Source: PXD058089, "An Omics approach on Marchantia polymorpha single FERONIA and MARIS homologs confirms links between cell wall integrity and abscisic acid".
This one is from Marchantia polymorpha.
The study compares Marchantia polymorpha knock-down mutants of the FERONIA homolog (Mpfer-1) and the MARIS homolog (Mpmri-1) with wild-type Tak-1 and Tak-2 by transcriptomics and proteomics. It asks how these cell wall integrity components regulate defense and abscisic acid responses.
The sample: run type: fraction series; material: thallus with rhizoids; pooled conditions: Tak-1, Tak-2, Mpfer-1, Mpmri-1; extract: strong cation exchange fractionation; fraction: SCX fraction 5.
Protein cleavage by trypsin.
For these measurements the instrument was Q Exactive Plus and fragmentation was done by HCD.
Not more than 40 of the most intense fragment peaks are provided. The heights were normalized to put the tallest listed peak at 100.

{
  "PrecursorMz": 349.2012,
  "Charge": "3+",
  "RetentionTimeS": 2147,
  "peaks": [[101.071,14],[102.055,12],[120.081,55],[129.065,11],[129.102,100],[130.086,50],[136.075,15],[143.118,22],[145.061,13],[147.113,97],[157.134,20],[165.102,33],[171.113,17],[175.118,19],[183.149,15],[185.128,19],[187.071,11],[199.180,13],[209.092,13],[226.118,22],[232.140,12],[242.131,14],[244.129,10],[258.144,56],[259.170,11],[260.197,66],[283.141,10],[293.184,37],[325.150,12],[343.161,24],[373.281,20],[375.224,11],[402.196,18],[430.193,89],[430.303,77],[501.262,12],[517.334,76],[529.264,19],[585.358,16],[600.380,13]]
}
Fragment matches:
102.055  imm. E
129.102  y1-H2O
130.086  y1-NH3
143.118  internal GL-CO
145.061  internal SG
147.113  y1
171.113  internal GL
187.071  internal GE
226.118  b2-H2O
244.129  b2
258.144  internal SGL
259.170  y5(2+)
260.197  y2
283.141  b3-H2O
373.281  y3
402.196  a4
430.193  b4
430.303  y4
517.334  y5
529.264  b5
Best candidate: DKGEVSGLIK - very high
Modifications: none; Precursor error: +0.2 ppm; Matched intensity: 68%; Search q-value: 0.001; Residues the ladder does not order: D1-K2, G3-E4